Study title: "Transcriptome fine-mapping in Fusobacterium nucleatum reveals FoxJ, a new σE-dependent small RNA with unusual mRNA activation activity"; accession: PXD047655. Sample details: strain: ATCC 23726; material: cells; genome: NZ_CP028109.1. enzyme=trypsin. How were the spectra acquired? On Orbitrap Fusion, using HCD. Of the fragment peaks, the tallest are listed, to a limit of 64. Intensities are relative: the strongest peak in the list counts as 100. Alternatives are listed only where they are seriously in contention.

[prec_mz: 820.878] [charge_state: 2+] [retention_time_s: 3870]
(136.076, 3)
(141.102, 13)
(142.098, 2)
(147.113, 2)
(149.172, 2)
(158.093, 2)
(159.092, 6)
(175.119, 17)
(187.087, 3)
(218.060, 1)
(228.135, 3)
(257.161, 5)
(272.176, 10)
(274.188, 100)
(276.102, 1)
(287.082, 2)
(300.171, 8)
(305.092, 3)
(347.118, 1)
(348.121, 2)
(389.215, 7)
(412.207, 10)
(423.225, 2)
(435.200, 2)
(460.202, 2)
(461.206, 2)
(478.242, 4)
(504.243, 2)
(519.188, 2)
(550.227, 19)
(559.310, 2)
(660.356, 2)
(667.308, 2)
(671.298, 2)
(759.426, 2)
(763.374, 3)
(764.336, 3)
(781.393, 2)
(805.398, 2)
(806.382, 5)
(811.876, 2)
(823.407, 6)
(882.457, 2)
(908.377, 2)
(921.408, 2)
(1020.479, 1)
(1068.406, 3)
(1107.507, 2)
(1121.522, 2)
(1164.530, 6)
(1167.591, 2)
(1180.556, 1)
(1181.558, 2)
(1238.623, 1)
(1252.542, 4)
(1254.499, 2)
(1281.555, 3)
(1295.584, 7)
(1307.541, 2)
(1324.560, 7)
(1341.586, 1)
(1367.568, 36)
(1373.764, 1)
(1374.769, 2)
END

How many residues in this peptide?
13 residues long.

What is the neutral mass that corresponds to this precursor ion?
From (m/z − 1.00728) × 2 we get 1639.741 Da.

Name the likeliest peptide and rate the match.
LWC[Carbamidomethyl]GSVDYRDDVR [99%]

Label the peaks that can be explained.
y2 at 274.188, b11 at 1367.568, internal-DYRD at 550.227, y1 at 175.119, y6++ at 412.207, a2 at 272.176, b2 at 300.171, y11-NH3 at 1324.560, y3 at 389.215, imm W at 159.092, y6 at 823.407, y10-NH3 at 1164.530, y6-NH3 at 806.382, y2-NH3 at 257.161, b10 at 1252.542, imm Y at 136.076, y12++ at 764.336, internal-C[Carbamidomethyl]GS at 305.092, y7-NH3 at 921.408, y1-NH3 at 158.093, y7-NH3++ at 461.206, internal-DYR at 435.200, b3 at 460.202, y4 at 504.243, y11++ at 671.298, y6-H2O at 805.398, prec-H2O++ at 811.876, y9-NH3 at 1107.507, y10 at 1181.558, internal-C[Carbamidomethyl]GS-H2O at 287.082, internal-WC[Carbamidomethyl] at 347.118, y11 at 1341.586, internal-C[Carbamidomethyl]G at 218.060, y8-NH3 at 1020.479